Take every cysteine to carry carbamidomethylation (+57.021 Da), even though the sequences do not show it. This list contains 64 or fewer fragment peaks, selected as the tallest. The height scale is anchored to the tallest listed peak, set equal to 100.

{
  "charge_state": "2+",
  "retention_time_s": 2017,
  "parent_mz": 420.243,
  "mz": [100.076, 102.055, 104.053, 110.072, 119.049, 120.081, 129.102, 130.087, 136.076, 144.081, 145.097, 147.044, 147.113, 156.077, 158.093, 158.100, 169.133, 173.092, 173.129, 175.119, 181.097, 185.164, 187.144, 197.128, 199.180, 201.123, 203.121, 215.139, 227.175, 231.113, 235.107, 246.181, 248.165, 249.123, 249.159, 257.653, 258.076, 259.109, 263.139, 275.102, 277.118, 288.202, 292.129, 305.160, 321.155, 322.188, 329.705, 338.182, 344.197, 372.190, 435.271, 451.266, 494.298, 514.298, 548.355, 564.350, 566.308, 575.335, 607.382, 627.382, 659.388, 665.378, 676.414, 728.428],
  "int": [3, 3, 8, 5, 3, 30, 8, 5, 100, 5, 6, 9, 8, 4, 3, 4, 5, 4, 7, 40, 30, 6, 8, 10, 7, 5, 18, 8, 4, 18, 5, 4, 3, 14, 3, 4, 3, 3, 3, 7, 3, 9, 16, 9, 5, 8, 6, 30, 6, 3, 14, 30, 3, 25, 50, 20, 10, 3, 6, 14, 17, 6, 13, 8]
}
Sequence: FSGLFLR (85%); else GSFFIIR (5%)
More than one sequence is compatible with the scan.
Modified residues: none | Molecular formula: C41H62N10O9 | Calculated mass: 838.4701 Da | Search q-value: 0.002 | Cleavage: one end was not made by the enzyme | Order not fixed by the main ion series: F1-S2
Peak identities (best match):
175.119,y1 +R
288.202,y2 +L
435.271,y3 +F
548.355,y4 +L
235.107,b2 +FS
292.129,b3 +G
158.093,y1-NH3
120.081,immonium F

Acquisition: Derived from Arabidopsis thaliana. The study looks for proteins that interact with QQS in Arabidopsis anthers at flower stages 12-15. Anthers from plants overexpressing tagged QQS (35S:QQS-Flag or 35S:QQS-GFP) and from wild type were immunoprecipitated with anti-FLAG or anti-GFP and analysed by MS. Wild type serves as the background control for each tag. Conditions of this sample: material: anthers; time: flower stage 12-15; genotype: wild type; extract: anti-FLAG immunoprecipitation. Proteolytic enzyme: trypsin. The fragmentation method was HCD, and the measurements were made on LTQ.